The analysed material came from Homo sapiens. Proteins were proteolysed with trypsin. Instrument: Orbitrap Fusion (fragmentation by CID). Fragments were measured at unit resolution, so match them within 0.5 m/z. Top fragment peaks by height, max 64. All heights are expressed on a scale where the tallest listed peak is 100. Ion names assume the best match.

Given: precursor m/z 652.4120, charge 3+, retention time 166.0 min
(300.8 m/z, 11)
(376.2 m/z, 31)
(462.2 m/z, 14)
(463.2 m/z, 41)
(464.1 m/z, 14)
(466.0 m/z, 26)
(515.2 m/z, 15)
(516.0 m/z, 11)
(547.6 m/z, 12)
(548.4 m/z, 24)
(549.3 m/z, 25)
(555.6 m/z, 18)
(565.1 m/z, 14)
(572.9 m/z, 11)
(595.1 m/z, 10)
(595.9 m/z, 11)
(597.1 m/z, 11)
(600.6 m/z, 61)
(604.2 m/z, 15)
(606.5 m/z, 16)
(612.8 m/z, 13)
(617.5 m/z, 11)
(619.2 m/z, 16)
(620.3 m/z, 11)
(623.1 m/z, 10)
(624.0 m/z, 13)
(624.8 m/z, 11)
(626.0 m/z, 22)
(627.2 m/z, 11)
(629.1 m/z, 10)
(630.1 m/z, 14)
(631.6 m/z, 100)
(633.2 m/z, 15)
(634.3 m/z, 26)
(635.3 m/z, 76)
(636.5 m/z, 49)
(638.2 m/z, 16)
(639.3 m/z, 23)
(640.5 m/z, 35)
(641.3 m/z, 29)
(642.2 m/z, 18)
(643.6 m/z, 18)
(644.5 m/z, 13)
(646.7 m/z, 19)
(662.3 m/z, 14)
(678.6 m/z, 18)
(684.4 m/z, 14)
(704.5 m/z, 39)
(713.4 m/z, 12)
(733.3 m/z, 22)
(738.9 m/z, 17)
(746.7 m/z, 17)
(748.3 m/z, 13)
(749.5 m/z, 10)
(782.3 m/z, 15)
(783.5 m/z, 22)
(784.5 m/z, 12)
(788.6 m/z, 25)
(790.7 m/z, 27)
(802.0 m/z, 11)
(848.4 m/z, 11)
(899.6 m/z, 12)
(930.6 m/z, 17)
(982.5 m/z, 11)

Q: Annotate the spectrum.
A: {"376.2": "y1+", "463.2": "y2+", "600.6": "y3+", "713.4": "y4+", "684.4": "b4+", "783.5": "b5+", "930.6": "b6+", "466.0": "b6++", "515.2": "b7++", "565.1": "b8++", "678.6": "b10++", "790.7": "b12++", "646.7": "parent-H2O+++", "464.1": "y2+ M+1", "784.5": "b5+ M+1"}

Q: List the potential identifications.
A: [TMT6plex]-IDLIVFVVNLHSK[TMT6plex] (confidence 0.90)

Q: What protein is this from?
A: Centromere protein M (CENPM, Q9NSP4), residues 63 to 75.

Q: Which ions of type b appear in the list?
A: b4, b5, b6, b7, b8, b10 and b12.

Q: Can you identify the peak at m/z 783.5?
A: m/z 783.5 represents b5+, namely the first 5 residues (IDLIV), charge 1+.